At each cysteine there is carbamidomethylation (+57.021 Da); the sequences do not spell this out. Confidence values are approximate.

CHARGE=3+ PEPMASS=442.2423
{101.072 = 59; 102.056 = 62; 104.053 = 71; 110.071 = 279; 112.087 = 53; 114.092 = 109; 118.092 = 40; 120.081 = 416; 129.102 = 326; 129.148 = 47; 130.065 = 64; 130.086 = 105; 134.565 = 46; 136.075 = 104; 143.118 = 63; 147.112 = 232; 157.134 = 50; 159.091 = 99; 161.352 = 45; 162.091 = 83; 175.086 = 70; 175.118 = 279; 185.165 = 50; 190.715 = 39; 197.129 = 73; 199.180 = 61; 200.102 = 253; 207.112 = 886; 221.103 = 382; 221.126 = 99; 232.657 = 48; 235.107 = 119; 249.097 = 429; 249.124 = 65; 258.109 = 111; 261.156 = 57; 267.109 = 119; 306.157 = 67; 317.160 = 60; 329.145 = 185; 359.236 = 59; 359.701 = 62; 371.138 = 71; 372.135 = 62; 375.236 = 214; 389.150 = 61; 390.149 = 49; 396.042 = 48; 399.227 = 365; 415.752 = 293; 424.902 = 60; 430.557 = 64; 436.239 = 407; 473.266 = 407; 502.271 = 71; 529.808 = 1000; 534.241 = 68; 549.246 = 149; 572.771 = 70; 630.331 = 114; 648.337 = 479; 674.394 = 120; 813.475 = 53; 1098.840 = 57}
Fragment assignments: {"175.118": "y1", "375.236": "y3", "674.394": "y5", "415.752": "y6(2+)", "473.266": "y7(2+)", "529.808": "y8(2+)", "399.227": "y9(3+)", "267.109": "b2", "813.475": "y6-NH3", "249.097": "b2-H2O", "317.160": "b5-H2O(2+)", "102.056": "a1", "436.239": "precursor-H2O(3+)", "110.071": "imm H", "112.087": "imm R-NH3", "159.091": "imm W"}
Interpretation: EHLDRLWSIR (99%)
Modifications: none
Calculated monoisotopic mass: 1323.7048 Da
Precursor error: +0.2 ppm
Backbone bonds with an ion: 7 of 9
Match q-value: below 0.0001
Protein's organism: Bacillus atrophaeus
Observed mass: 1323.705 Da
Residues whose order the peaks leave open: L6-W7, S8-I9

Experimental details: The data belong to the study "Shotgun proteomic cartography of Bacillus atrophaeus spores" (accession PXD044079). Taxon: Bacillus atrophaeus ATCC 9372. Sample conditions: strain: ATCC 9372; material: spores; extract: SDS-PAGE single band, trypsin digest. Proteins were digested with trypsin. Acquired on Q Exactive HF.